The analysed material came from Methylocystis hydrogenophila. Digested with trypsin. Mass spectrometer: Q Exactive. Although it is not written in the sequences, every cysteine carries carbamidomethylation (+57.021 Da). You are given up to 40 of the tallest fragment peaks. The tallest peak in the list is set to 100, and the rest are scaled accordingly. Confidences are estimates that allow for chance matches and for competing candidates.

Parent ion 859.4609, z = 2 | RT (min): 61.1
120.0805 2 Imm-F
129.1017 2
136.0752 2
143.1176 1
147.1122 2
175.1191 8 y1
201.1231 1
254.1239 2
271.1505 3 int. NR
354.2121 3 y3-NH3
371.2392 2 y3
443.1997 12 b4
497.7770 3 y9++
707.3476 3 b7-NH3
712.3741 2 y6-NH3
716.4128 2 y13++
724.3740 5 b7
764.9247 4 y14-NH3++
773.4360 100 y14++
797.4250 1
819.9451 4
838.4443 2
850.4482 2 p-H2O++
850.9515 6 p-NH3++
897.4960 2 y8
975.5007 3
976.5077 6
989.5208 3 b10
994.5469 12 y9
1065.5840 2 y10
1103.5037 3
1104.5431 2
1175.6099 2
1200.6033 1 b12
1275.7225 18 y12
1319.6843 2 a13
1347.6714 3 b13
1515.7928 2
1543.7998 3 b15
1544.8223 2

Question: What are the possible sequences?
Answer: GDNRPLAPPAPNFPVR
Posterior probability: 99%

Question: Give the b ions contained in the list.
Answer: b4, b7, b10, b12, b13 and b15.

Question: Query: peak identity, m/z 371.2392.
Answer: At m/z 371.2392: y3, corresponding to the last 3 residues (PVR), charge 1+.

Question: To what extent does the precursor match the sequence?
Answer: The calculated m/z is 859.4603, so the error is +0.7 ppm.

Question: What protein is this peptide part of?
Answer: ABC transporter permease (F7D13_12925, A0ABX6EKK2, Methylocystis rosea), residues 17 to 32.